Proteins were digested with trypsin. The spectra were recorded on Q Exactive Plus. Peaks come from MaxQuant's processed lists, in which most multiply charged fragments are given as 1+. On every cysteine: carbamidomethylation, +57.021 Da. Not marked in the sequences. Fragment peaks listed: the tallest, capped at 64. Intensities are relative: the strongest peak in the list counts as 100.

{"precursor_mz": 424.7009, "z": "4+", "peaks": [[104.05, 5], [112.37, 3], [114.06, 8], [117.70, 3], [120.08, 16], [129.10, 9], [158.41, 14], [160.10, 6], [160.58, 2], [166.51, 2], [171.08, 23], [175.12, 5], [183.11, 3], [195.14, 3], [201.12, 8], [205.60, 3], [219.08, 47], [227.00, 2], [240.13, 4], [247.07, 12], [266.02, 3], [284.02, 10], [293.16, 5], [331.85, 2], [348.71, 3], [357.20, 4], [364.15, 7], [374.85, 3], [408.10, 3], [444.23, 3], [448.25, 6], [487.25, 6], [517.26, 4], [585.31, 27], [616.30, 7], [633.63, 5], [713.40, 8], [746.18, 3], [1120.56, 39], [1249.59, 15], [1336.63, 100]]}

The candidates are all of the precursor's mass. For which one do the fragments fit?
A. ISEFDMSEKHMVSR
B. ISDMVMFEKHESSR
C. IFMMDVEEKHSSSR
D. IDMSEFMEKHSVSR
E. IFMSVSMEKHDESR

Choose D, IDMSEFMEKHSVSR. How many b and y ions match? 3 for A, 3 for B, 1 for C, 10 for D and 1 for E.

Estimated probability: 99%
Identified fragments: immonium M = 104.05; immonium F = 120.08; y1 = 175.12; a2 = 201.12; internal MS = 219.08; internal DM = 247.07; y5++ = 293.16; y6++ = 357.20; internal SEF = 364.15; y4 = 448.25; y8++ = 487.25; y5 = 585.31; y10-H2O++ = 616.30; y6 = 713.40; y9 = 1120.56; y10 = 1249.59; y11 = 1336.63